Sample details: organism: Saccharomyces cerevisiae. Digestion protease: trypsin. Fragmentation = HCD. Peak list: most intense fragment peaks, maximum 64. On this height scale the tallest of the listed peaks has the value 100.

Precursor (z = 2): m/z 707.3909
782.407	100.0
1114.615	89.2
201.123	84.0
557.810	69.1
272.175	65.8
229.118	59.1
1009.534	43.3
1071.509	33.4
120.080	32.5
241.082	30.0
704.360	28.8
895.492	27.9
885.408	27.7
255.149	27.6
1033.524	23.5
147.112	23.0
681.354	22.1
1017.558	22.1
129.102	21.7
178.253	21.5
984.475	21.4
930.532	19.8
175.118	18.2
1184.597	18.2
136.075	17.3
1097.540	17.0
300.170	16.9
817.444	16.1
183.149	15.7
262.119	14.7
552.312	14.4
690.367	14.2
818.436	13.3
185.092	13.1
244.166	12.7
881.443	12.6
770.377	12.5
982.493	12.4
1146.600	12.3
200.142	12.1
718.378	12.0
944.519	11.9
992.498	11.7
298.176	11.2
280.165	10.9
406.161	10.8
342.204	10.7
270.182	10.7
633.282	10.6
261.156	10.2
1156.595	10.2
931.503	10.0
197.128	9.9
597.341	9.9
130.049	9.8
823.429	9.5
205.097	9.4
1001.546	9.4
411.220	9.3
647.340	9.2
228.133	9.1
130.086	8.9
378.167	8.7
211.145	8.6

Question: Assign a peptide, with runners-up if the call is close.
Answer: WLPSLLSNIENK
Confidence: 99%

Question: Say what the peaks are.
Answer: [(129.102, "y1-H2O"), (130.086, "y1-NH3"), (147.112, "y1"), (261.156, "y2"), (272.175, "a2"), (280.165, "internal-LPS-H2O"), (298.176, "internal-LPS"), (300.170, "b2"), (557.810, "y10^2"), (597.341, "b5"), (704.360, "y6"), (817.444, "y7"), (930.532, "y8"), (1017.558, "y9"), (1114.615, "y10")]
Looks chimeric with: DILSVDYTDIMK (2+), giving b2 229.118, b3 342.204, y6 770.377, y7 885.408, y8 984.475, y9 1071.509, y10 1184.597